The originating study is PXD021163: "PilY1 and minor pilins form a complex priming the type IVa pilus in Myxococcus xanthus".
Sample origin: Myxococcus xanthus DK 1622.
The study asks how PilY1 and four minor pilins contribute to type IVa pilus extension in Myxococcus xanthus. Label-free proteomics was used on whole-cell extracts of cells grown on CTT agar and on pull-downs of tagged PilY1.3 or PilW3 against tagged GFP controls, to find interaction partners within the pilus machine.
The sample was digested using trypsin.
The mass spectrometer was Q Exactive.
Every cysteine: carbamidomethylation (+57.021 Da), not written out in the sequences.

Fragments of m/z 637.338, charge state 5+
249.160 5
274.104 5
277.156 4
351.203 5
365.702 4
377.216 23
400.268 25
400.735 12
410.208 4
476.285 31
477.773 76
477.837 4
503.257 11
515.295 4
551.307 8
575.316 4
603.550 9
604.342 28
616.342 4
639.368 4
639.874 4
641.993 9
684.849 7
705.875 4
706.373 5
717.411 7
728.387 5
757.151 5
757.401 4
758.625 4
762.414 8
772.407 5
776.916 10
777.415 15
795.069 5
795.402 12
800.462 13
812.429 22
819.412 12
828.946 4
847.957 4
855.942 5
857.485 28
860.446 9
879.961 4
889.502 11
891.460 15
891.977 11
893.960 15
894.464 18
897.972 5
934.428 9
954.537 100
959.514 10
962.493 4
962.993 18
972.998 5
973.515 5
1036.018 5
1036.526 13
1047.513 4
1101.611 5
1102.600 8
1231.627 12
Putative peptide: SADDLRFESALLAHLAAYHFPGPVQVTTR
Match probability: 90%
Alternative assignments: none
PTMs: none
Formula: C144H220N40O42
Theoretical neutral mass: 3181.6309 Da
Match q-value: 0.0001
Protein match: Homoserine kinase (thrB, Q1D9D0)
Protein positions: 57-85
Species: Myxococcus xanthus
Neutral mass: 3181.654 Da
Residues whose order the peaks leave open: S1-D3, D4-E8, S9-H14, P23-V24, T27-R29
Annotated peaks: 954.537: y9, 477.773: y9^2, 476.285: y4, 604.342: y5, 857.485: y8, 377.216: y3, 891.460: b17^2, 800.462: y7, 795.402: b22^3+i, 1231.627: b23-18^2, 400.735: y7^2, 860.446: b24^3, 934.428: b8, 551.307: y10^2, 772.407: y14^2, 351.203: PGPV internal, 855.942: b16^2, 1101.611: y10, 972.998: b18^2, 795.069: b22^3, 274.104: b3, 828.946: y15^2